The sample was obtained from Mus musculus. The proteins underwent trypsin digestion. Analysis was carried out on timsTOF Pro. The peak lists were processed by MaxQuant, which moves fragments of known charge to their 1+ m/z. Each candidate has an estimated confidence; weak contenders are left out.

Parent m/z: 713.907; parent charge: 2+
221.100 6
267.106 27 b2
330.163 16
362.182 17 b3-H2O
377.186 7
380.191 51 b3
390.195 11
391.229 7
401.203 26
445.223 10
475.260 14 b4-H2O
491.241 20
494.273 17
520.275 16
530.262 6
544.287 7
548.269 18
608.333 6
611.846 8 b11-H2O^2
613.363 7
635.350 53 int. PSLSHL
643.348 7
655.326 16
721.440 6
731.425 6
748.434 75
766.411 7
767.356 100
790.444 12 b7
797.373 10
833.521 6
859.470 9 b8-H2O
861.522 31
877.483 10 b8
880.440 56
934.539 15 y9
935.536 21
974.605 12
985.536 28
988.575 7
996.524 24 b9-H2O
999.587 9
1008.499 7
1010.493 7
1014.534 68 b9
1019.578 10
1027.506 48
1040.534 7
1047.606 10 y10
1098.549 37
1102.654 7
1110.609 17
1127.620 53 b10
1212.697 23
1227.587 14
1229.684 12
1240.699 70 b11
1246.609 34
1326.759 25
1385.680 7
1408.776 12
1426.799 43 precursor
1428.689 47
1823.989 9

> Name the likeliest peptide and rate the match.
EHILPSLSHLLPA
Conf.: confident, 99%
Alternatives: none in contention

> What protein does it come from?
Haloacid dehalogenase-like hydrolase domain-containing protein 3 (Hdhd3, Q9CYW4), residues 228 to 240.

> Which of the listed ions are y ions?
y9 and y10.

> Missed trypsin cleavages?
The peptide contains none.